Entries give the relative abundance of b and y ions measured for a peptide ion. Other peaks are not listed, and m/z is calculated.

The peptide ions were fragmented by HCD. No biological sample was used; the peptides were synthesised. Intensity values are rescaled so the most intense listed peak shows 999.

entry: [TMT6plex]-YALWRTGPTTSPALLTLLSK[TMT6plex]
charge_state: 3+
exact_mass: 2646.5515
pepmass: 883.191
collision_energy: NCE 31
# m/e, Relative intensity, ion
463.308, 999, y2
576.392, 999, y3
790.524, 999, y5
872.983, 999, b14^2
929.525, 999, b15^2
980.049, 999, b16^2
816.441, 666, b13^2
1036.591, 666, b17^2
1093.133, 666, b18^2
376.276, 333, y1
689.476, 333, y4
732.396, 333, b11^2
903.608, 333, y6

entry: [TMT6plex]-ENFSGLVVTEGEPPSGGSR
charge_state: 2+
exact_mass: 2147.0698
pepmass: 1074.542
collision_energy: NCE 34
# m/e, Relative intensity, ion
657.331, 999, y7
877.462, 300, b6
976.530, 300, b7
1491.753, 270, b12
1075.599, 260, b8
843.396, 210, y9
1073.486, 180, y11
1172.554, 180, y12
359.213, 160, b1
707.356, 150, b4
764.378, 150, b5
473.256, 140, b2
620.324, 130, b3
1271.623, 90, y13
1441.728, 80, y15
175.119, 70, y1
1305.689, 70, b10
1528.760, 70, y16
1362.710, 60, b11
376.194, 50, y4
560.279, 50, y6
1176.646, 40, b9

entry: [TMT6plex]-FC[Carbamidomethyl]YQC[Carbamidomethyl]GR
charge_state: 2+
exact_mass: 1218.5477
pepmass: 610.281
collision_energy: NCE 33
# m/e, Relative intensity, ion
828.391, 999, b4
843.324, 789, y6
175.119, 749, y1
377.239, 739, b1
537.269, 689, b2
700.333, 659, b3
1045.443, 370, b6
988.422, 320, b5
683.293, 270, y5
232.140, 230, y2
520.230, 160, y4
392.171, 130, y3

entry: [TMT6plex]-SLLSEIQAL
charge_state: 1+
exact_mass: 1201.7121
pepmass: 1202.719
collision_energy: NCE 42
# m/e, Relative intensity, ion
317.202, 999, b1
430.286, 789, b2
543.370, 500, b3
630.402, 420, b4
759.445, 290, b5
872.529, 30, b6
132.102, 20, y1

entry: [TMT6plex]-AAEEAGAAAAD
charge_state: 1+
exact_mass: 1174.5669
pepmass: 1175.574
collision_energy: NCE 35
# m/e, Relative intensity, ion
630.330, 999, b4
758.388, 999, b6
829.425, 659, b7
900.462, 619, b8
501.287, 599, b3
301.207, 509, b1
372.244, 410, b2
701.367, 390, b5
971.500, 240, b9
1042.537, 90, b10

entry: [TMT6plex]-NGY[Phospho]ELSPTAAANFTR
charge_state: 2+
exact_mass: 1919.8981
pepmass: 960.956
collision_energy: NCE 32
# m/e, Relative intensity, ion
948.490, 999, y9
344.213, 609, b1
175.119, 480, y1
886.391, 440, b5
1035.522, 440, y10
773.307, 430, b4
973.423, 380, b6
679.352, 290, y6
1148.606, 280, y11
537.278, 230, y4
608.315, 230, y5
401.235, 200, b2
1577.700, 200, y14
644.264, 180, b3
750.389, 180, y7
1277.648, 160, y12
276.167, 140, y2
423.235, 140, y3
1313.598, 120, b10
1384.635, 110, b11
1242.561, 90, b9
1498.678, 90, b12
1746.794, 80, b14
851.437, 70, y8
1171.523, 50, b8

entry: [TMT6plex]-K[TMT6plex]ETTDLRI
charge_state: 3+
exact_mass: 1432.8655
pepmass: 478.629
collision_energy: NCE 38
# m/e, Relative intensity, ion
517.300, 999, b5^2
288.203, 480, y2
401.287, 380, y3
358.739, 50, b2^2
573.842, 40, b6^2
409.263, 30, b3^2
459.787, 30, b4^2
294.218, 20, b1^2

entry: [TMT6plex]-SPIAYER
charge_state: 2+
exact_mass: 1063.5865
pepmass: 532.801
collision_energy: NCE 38
# m/e, Relative intensity, ion
175.119, 999, y1
317.202, 470, b1
598.376, 460, b4
748.399, 280, y6
527.339, 230, b3
761.440, 150, b5
890.482, 130, b6
538.262, 70, y4
304.162, 40, y2
414.255, 30, b2
467.225, 30, y3
651.346, 30, y5
374.703, 20, y6^2

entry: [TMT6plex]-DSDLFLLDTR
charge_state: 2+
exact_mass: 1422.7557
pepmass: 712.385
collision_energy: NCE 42
# m/e, Relative intensity, ion
276.167, 999, y2
547.256, 460, b3
660.340, 250, b4
807.409, 230, b5
175.119, 190, y1
345.197, 100, b1
877.514, 70, y7
920.493, 70, b6
1079.573, 40, y9
432.229, 30, b2
1148.604, 30, b8
391.194, 20, y3
764.430, 20, y6
504.278, 10, y4
617.362, 10, y5
1033.577, 10, b7

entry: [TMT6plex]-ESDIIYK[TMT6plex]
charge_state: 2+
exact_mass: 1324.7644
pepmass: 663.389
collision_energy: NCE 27
# m/e, Relative intensity, ion
561.272, 999, b3
359.213, 400, b1
765.507, 400, y4
539.339, 390, y2
376.276, 360, y1
652.423, 220, y3
674.356, 220, b4
787.440, 190, b5
446.245, 110, b2
967.566, 100, y6
950.503, 70, b6
880.534, 40, y5

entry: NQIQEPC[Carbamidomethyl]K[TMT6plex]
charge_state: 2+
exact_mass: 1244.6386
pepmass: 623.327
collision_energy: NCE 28
# m/e, Relative intensity, ion
633.359, 999, y3
243.109, 959, b2
356.193, 310, b3
376.276, 260, y1
762.402, 200, y4
890.460, 180, y5
502.276, 60, y6^2
536.306, 60, y2
1003.544, 60, y6
613.294, 50, b5
484.251, 30, b4

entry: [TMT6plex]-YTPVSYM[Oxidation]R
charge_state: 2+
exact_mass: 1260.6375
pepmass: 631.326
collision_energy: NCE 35
# m/e, Relative intensity, ion
175.119, 999, y1
393.234, 899, b1
494.281, 889, b2
777.434, 440, b5
690.402, 400, b4
940.498, 190, b6
768.371, 120, y6
869.419, 70, y7
1087.533, 40, b7
322.154, 30, y2
572.250, 30, y4
485.218, 20, y3
384.689, 10, y6^2